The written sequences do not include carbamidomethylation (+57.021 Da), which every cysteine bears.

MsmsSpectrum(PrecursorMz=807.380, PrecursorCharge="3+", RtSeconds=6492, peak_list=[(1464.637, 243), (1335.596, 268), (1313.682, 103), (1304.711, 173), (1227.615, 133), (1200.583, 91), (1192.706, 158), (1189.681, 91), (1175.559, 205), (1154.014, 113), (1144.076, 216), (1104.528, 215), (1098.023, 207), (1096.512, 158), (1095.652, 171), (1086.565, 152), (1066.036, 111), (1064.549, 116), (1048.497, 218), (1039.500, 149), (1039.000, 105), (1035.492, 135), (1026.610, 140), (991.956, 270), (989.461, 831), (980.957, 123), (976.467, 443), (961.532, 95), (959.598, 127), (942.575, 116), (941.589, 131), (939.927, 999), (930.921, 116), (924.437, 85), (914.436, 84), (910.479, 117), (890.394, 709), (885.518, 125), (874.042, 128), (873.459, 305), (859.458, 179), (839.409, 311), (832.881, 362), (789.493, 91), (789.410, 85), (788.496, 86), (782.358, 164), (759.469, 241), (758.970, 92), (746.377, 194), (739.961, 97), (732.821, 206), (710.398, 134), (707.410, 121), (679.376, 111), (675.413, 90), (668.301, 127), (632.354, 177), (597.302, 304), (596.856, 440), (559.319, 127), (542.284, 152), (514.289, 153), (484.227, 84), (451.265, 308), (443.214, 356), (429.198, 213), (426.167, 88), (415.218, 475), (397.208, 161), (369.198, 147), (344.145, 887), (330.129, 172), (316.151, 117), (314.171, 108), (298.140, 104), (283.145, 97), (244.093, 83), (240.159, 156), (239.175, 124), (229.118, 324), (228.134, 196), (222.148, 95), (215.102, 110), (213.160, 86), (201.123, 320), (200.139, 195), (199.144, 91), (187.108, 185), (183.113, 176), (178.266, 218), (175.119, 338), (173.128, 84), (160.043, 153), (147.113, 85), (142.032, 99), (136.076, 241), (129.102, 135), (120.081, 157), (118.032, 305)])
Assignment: LDDVVVDTVECAQHCIDYLR (prob. 99%)
Formula: C102H162N28O36S2; Monoisotopic mass: 2419.1148 Da; Explained intensity: 53%; Bonds covered: 17 of 19; From protein: Structural maintenance of chromosomes protein 4 (SMC4, Q12267); Position in protein: 713-732; Taxon: Saccharomyces cerevisiae
Peak identities:
m/z 136.076: immonium Y
m/z 175.119: y1
m/z 187.108: internal DV-28
m/z 199.144: internal VV
m/z 201.123: a2
m/z 215.102: internal DV
m/z 229.118: b2
m/z 314.171: internal DVV
m/z 316.151: a3
m/z 330.129: internal DDV
m/z 344.145: b3
m/z 415.218: a4
m/z 429.198: internal DDVV
m/z 443.214: b4
m/z 451.265: y3
m/z 514.289: a5
m/z 542.284: b5
m/z 668.301: y10^2
m/z 679.376: y5
m/z 732.821: y11^2
m/z 782.358: y12^2
m/z 832.881: y13^2
m/z 839.409: y6
m/z 890.394: y14^2
m/z 930.921: y15-18^2
m/z 939.927: y15^2
m/z 976.467: y7
m/z 980.957: y16-17^2
m/z 989.461: y16^2
m/z 1039.000: y17^2
m/z 1039.500: y17^2 M+1
m/z 1096.512: y18^2
m/z 1104.528: y8
m/z 1154.014: y19^2
m/z 1175.559: y9
m/z 1335.596: y10
m/z 1464.637: y11

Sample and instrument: Material from Saccharomyces cerevisiae was analysed. Purified proteins crosslinked with BS3 (or EDC/NHS), resolved by SDS-PAGE, bands reduced, alkylated, digested with GluC plus trypsin or trypsin only; EASY-Spray 50 cm C18 nanoLC, Orbitrap Fusion Lumos, high/high MS and MS2 in Orbitrap. Conditions of this sample: material: recombinant full-length Sgo1 with condensin holo-complex; treatment: BS3 crosslinking; extract: gel band, GluC then trypsin digest. Digested with trypsin. The peptides were measured on Orbitrap Fusion Lumos.